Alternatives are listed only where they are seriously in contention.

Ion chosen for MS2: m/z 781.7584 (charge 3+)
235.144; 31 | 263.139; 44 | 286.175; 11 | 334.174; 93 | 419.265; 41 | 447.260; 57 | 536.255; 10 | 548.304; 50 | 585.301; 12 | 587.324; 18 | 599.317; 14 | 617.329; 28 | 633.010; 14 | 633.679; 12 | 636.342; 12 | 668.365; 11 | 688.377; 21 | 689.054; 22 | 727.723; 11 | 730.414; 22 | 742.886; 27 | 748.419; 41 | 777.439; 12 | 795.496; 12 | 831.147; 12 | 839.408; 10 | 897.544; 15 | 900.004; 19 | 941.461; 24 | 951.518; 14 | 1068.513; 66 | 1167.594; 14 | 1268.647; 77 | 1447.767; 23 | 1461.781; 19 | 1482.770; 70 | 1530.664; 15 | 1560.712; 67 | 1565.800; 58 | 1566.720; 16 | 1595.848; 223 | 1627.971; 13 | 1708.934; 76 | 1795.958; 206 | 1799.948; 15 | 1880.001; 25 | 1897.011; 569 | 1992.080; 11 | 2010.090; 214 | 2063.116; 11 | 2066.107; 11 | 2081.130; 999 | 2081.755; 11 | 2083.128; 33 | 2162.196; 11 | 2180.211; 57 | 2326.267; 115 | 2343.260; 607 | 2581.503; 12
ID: YVALTSLLK(+86.04)TVQTDHNAVQR (probable)
Calculated mass: 2342.2594 Da; Mass error: -2.6 ppm; Explained intensity: 84%; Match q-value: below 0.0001; Species: Mus musculus; Neutral mass: 2342.253 Da
Ions assigned:
| m/z | ion |
|---|---|
| 235.144 | a2 |
| 263.139 | b2 |
| 286.175 | int. ALT |
| 334.174 | b3 |
| 419.265 | a4 |
| 447.260 | b4 |
| 548.304 | b5 |
| 587.324 | y5 |
| 617.329 | b6-H2O |
| 730.414 | b7-H2O |
| 748.419 | b7 |
| 839.408 | y7 |
| 1068.513 | y9 |
| 1167.594 | y10 |
| 1268.647 | y11 |
| 1482.770 | y12 |
| 1595.848 | y13 |
| 1708.934 | y14 |
| 1795.958 | y15 |
| 1880.001 | y16-NH3 |
| 1897.011 | y16 |
| 1992.080 | y17-H2O |
| 2010.090 | y17 |
| 2063.116 | y18-H2O |
| 2081.130 | y18 |
| 2162.196 | y19-H2O |
| 2180.211 | y19 |
| 2343.260 | p |

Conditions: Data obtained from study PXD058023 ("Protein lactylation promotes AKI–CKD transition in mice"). The sample was prepared from Mus musculus. Sample details: material: kidney. The sample was digested using trypsin. Spectrometer: timsTOF Pro. The peak lists were processed by MaxQuant, which moves fragments of known charge to their 1+ m/z.